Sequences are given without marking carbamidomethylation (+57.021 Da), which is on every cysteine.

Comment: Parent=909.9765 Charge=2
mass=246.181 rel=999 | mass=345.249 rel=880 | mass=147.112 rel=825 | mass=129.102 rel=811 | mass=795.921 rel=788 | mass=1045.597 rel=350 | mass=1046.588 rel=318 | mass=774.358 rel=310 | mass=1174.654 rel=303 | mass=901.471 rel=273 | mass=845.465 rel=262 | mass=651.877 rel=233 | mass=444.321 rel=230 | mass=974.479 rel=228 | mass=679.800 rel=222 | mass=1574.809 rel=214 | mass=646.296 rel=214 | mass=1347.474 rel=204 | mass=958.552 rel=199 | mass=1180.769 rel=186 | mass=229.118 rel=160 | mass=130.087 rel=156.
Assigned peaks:
m/z 147.112: y1
m/z 246.181: y2
m/z 345.249: y3
m/z 444.321: y4
m/z 845.465: y8
m/z 958.552: y9
m/z 1045.597: y10
m/z 795.921: y15++
m/z 229.118: b2
m/z 646.296: b6
m/z 774.358: b7
m/z 974.479: b9
m/z 129.102: y1-H2O
m/z 130.087: y1-NH3
m/z 679.800: b13-NH3++
m/z 901.471: prec-NH3++
ID: LDSSDKQSIENSAVVVK (0.99)
Modified residues: none
Molecular formula: C76H131N21O30
Error: +0.8 ppm
Cleavages seen: 9 of 16
From protein: Uncharacterized protein (TRIADDRAFT_56846, B3RWR1)
Location: 65-81

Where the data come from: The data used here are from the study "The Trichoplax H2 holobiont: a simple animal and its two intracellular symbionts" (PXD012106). The sample was obtained from Trichoplax sp. H2. The sample: material: whole animals. The sample was digested using trypsin. MS/MS on Q Exactive, fragmentation by HCD.